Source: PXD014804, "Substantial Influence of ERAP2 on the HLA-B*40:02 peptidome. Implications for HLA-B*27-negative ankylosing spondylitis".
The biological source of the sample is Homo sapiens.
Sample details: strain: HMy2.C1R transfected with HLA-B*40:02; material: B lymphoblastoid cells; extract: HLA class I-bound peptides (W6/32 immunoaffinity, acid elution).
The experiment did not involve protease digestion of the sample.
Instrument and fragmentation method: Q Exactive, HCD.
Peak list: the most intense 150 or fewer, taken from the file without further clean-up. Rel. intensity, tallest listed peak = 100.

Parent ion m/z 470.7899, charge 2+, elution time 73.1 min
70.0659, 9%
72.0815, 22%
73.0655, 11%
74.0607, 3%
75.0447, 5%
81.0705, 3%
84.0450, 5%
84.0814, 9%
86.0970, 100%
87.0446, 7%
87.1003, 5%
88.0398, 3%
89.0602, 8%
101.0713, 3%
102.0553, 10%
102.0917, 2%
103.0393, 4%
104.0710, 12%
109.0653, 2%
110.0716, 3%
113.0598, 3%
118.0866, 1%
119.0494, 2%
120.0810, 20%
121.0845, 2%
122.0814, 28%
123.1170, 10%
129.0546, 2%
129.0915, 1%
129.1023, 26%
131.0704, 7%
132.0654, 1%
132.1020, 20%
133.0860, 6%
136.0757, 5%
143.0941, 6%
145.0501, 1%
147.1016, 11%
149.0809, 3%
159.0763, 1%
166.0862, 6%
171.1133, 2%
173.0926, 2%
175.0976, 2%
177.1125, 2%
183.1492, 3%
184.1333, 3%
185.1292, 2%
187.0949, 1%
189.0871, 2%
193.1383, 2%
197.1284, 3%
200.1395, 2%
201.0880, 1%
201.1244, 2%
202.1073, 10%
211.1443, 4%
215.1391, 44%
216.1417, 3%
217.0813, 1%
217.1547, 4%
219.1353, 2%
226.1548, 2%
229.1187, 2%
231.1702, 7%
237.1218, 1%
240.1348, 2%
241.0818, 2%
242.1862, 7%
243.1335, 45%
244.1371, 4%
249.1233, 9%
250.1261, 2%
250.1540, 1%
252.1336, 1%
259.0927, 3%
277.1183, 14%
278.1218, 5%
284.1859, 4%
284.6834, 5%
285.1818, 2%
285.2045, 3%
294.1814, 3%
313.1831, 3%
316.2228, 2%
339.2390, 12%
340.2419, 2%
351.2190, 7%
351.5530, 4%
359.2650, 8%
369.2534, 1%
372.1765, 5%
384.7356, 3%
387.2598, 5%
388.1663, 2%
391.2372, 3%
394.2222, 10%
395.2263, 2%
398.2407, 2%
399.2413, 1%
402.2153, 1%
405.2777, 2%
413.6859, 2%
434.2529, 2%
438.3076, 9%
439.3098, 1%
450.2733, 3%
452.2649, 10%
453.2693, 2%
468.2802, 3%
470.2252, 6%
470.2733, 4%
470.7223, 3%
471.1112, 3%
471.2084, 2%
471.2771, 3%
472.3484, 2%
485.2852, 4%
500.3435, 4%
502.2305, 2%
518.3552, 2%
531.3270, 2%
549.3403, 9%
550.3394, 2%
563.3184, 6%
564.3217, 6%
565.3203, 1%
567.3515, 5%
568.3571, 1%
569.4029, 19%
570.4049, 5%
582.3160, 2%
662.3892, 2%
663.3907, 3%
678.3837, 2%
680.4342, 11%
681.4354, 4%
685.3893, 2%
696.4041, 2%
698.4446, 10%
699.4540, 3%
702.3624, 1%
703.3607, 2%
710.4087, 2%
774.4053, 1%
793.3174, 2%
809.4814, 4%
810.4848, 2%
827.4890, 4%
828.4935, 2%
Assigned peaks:
ion	m/z
y1	132.10
y2	231.17
y5	569.40
y5^2	285.20
y6	698.44
y7	827.49
b2	243.13
b3	372.18
b6	710.41
b7	809.48
y6-18	680.43
a2	215.14
internal LP-28	183.15
internal PV	197.13
internal LP	211.14
internal EE-18	241.08
internal KL	242.19
internal EE	259.09
internal KLP	339.24
internal KLPV	438.31
internal EKLP	468.28
Imm-P	70.07
Imm-V	72.08
Imm-E-18	84.05
Imm-K-17	84.08
Imm-L/I	86.10
Imm-E	102.06
Imm-L/I+i	87.10
a2+i	216.14
b2+i	244.14
internal KLP+i	340.24
internal KLPV+i	439.31
y5+i	570.40
y6-18+i	681.44
y6+i	699.45
b7+i	810.48
y7+i	828.49
Shortlist:
#1 IEEKLPVI | 0.90
Mods: none | Elemental formula: C44H77N9O13 | Mass error: +1.2 ppm | Cleavages seen: 5 of 7 | Protein's organism: Homo sapiens